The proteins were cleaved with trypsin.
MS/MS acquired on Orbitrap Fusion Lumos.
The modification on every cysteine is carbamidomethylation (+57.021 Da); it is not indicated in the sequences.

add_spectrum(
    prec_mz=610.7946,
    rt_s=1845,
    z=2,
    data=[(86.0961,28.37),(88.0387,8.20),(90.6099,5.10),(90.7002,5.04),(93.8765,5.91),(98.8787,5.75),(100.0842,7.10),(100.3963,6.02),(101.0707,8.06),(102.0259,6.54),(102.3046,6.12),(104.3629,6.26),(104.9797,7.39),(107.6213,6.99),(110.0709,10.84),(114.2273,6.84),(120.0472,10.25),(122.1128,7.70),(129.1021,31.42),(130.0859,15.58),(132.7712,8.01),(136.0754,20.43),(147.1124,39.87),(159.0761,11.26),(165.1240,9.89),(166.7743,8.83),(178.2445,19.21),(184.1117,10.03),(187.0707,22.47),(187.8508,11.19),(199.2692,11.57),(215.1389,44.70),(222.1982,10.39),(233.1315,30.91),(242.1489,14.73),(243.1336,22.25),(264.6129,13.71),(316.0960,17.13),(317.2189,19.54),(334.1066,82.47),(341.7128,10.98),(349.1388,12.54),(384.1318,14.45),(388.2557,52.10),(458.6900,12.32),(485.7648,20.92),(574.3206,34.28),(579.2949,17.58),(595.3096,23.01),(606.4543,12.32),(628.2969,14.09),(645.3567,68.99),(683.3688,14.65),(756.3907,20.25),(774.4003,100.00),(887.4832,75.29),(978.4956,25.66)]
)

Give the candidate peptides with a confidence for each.
DAM[Oxidation]LEAADAGIK
Est. probability: 99%
Other contenders: n/a

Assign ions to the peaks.
147.11 is y1, 317.22 is y3, 388.26 is y4, 574.32 is y6, 645.36 is y7, 774.40 is y8, 887.48 is y9, 187.07 is b2, 334.11 is b3, 129.10 is y1-H2O, 130.09 is y1-NH3, 756.39 is y8-H2O, 316.10 is b3-H2O, 88.04 is a1, 159.08 is a2, 215.14 is internal LE-CO, 242.15 is internal AGI, 243.13 is internal LE, 86.10 is Imm-L/I

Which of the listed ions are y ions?
y1, y3, y4, y6, y7, y8 and y9.